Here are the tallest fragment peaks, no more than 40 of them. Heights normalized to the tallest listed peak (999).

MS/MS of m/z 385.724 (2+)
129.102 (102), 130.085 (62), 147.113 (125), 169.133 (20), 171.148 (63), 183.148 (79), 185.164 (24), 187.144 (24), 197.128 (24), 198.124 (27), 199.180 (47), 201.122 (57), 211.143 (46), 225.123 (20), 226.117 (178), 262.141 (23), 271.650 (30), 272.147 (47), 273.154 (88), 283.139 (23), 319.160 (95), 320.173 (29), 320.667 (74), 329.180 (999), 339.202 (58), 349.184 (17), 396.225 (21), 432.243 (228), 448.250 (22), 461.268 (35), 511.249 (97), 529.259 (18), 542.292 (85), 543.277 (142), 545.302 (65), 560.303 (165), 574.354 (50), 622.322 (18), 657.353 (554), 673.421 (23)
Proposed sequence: LPQIGDK
Probability correct: 99%
Formula: C34H59N9O11
Monoisotopic mass: 769.4334 Da
Measured neutral mass: 769.433 Da
Interpreted peaks: y1-H2O 129.102, y1-NH3 130.085, y1 147.113, a2 183.148, internal-PQ-CO 198.124, b2 211.143, internal-PQ 226.117, y2 262.141, y5-H2O 2+ 271.650, y3 319.160, y6-H2O 2+ 320.173, y6-NH3 2+ 320.667, y6 2+ 329.180, b3 339.202, internal-PQIG 396.225, y4 432.243, internal-PQIGD 511.249, y5-H2O 542.292, y5-NH3 543.277, y5 560.303, y6 657.353

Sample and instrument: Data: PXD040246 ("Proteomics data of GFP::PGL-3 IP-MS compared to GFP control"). Organism: Caenorhabditis elegans. Sample details: material: embryos; treatment: heat stress (26 °C); extract: GFP-Trap immunoprecipitation. The protein sample was treated with trypsin for digestion. Spectra were acquired by HCD fragmentation; the instrument was Orbitrap Exploris 480.